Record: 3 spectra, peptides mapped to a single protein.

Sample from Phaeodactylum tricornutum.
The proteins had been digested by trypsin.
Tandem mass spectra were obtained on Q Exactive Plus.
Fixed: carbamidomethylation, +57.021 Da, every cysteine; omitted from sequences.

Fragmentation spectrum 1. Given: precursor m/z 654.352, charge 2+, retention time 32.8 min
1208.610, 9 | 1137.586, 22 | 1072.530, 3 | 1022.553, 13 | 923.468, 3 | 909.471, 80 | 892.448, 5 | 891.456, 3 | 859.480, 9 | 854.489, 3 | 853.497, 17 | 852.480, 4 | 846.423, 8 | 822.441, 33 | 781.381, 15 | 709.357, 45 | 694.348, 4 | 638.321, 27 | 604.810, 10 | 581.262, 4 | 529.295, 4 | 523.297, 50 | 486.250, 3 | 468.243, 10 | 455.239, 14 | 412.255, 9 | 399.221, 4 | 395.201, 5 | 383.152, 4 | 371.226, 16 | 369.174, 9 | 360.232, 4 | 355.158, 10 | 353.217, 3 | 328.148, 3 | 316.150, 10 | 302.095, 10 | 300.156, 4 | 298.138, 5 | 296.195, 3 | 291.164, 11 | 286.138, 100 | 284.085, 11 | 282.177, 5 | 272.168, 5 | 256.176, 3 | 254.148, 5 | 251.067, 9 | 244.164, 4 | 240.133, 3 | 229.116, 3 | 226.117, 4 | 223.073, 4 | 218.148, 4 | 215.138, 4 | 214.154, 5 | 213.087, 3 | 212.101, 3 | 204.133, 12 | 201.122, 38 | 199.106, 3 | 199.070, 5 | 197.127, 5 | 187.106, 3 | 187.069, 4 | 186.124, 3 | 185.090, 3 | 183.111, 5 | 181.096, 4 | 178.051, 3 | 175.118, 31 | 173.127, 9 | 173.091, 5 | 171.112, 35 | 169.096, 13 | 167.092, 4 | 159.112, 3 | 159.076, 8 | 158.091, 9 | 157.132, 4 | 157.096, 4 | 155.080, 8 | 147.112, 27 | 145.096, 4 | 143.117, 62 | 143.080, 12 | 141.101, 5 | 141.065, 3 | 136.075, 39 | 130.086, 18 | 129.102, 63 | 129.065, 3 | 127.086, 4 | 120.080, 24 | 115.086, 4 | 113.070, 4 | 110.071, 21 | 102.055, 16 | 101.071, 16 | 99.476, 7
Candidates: {"VADISLADYGRK": "confident"}
Peak labels: 286.138 b3; 909.471 y8; 129.102 y1-H2O; 143.117 a2; 523.297 y4; 709.357 y6; 136.075 immonium Y; 201.122 int. IS; 171.112 b2; 822.441 y7; 638.321 y5; 147.112 y1; 1137.586 y10; 130.086 y1-NH3; 371.226 a4; 455.239 y8++; 1022.553 y9; 316.150 int. DIS; 604.810 y11++; 468.243 b5-H2O; 1208.610 y11; 173.127 int. IS-CO; 159.076 int. AD-CO; 183.111 int. IS-H2O; 298.138 int. DIS-H2O; 892.448 y8-NH3; 360.232 y3; 399.221 b4; 187.069 int. AD; 486.250 b5; 891.456 y8-H2O; 229.116 int. DI

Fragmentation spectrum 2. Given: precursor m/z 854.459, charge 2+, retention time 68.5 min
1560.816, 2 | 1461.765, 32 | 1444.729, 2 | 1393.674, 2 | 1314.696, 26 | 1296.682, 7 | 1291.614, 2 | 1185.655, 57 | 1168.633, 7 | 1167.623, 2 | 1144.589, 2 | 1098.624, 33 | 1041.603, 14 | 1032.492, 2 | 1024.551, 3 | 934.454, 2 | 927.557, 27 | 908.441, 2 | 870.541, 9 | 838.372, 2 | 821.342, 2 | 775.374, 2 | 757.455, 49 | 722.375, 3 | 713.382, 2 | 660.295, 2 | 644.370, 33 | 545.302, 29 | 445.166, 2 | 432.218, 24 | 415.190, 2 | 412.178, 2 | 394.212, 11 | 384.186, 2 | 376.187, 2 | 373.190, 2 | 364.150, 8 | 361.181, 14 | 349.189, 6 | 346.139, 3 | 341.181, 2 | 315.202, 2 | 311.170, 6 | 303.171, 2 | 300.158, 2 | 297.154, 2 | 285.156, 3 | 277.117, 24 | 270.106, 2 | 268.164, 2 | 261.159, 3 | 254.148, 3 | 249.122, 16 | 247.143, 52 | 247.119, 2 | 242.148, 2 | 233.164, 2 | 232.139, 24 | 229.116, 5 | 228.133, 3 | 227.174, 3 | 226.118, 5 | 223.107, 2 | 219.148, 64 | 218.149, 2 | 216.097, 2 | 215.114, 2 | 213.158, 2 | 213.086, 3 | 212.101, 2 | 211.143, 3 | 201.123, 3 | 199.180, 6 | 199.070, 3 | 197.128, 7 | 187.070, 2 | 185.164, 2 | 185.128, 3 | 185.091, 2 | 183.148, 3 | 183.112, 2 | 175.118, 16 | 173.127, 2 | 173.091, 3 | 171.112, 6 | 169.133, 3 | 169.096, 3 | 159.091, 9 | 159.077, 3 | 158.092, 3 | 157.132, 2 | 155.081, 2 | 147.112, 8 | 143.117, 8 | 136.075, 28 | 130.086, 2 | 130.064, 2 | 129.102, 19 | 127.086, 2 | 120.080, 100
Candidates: {"FVFESGNGIIVLAEGR": "confident"}
Peak labels: 120.080 immonium F; 219.148 a2; 1185.655 y12; 247.143 b2; 757.455 y7; 644.370 y6; 1098.624 y11; 1461.765 y14; 545.302 y5; 927.557 y9; 1314.696 y13; 277.117 int. FE; 232.139 y2; 432.218 y4; 175.118 y1; 249.122 int. FE-CO; 361.181 y3; 1041.603 y10; 394.212 b3; 870.541 y8; 364.150 int. FES; 143.117 int. GI-CO; 1168.633 y12-NH3; 1296.682 y13-H2O; 171.112 int. GI; 199.180 int. II-CO; 159.077 int. EG-CO; 227.174 int. II; 722.375 y14-H2O++; 185.128 int. LA; 158.092 y1-NH3; 285.156 int. NGI; 346.139 int. FES-H2O; 213.158 int. IV; 838.372 b8; 185.164 int. IV-CO; 1444.729 y14-NH3; 157.132 int. LA-CO; 821.342 b8-NH3; 215.114 y2-NH3; 376.187 int. VFE; 187.070 int. EG; 415.190 y4-NH3

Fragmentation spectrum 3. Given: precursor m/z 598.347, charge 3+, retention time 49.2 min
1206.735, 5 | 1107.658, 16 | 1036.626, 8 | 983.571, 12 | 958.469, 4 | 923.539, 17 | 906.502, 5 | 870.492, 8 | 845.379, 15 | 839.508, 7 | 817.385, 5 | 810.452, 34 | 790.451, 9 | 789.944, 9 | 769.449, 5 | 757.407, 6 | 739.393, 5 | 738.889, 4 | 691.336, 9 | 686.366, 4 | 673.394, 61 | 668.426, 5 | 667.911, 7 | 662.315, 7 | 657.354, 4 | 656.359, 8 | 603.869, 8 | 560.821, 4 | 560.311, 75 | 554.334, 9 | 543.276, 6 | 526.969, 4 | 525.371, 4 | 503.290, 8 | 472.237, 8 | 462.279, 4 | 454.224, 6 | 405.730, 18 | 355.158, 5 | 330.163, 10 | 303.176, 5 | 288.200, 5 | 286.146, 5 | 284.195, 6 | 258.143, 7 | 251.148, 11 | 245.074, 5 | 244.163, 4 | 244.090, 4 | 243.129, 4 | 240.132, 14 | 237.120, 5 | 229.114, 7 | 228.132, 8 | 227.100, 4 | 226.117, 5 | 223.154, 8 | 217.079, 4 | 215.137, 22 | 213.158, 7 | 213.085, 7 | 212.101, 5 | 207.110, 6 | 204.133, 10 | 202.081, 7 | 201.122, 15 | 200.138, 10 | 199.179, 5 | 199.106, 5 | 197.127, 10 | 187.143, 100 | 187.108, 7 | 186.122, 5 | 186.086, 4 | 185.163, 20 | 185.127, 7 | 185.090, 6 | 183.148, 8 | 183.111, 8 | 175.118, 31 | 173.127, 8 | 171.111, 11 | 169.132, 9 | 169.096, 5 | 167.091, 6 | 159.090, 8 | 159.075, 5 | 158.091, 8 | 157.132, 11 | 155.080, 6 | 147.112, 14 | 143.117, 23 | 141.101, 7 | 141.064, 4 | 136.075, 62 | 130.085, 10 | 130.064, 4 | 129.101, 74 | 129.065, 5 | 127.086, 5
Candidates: {"TLDEKVALLHLGSLGAR": "confident"}
Peak labels: 187.143 a2; 560.311 y6; 673.394 y7; 810.452 y8; 175.118 y1; 143.117 int. VA-CO; 215.137 b2; 405.730 y8++; 923.539 y9; 1107.658 y11; 201.122 int. SL; 240.132 int. EK-H2O; 983.571 b9; 251.148 int. LH; 157.132 int. AL-CO; 171.111 int. VA; 330.163 b3; 197.127 b2-H2O; 790.451 y15++ isotope; 554.334 y11++; 789.944 y15++; 472.237 int. DEKV; 870.492 b8; 183.111 int. SL-H2O; 603.869 y12++; 503.290 y5; 173.127 int. SL-CO; 223.154 int. LH-CO; 1036.626 y10; 158.091 y1-NH3; 656.359 y7-NH3; 185.127 int. AL; 258.143 int. EK; 667.911 y13++; 757.407 b7; 543.276 y6-NH3; 284.195 int. VAL; 303.176 y3; 739.393 b7-H2O; 906.502 y9-NH3; 129.065 int. GA; 1206.735 y12; 245.074 int. DE; 286.146 y3-NH3; 560.821 b10++; 686.366 b6; 217.079 int. DE-CO; 526.969 y15+++; 462.279 y9++

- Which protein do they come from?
  Adenosylhomocysteinase (PHATRDRAFT_18319, B7FT14).

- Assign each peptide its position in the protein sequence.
  VADISLADYGRK (8-19), FVFESGNGIIVLAEGR (374-389), TLDEKVALLHLGSLGAR (438-454).

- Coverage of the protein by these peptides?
  The coverage comes to 45 of 481 residues, or 9%.